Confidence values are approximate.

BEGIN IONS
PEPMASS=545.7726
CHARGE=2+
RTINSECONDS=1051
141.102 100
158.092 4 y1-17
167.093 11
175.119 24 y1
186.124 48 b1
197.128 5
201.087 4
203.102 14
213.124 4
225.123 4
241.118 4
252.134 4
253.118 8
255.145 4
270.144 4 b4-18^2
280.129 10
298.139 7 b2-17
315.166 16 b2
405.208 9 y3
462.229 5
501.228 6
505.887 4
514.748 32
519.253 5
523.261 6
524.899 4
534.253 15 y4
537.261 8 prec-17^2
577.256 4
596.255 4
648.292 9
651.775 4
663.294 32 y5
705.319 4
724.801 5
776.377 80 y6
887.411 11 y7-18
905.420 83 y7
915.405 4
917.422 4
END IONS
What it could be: {"[Carbamidomethyl]-KEIEETER": 0.75, "K[Carbamidomethyl]EIEETER": 0.15}
The peaks do not settle the modification site.

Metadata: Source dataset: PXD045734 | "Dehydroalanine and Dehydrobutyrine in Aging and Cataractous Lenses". Sample source (organism): Homo sapiens. Conditions of this sample: material: lens fiber cells; extract: urea-insoluble fraction; lens region: inner nucleus. Peptides were generated by digestion with trypsin. Setup: Q Exactive, HCD.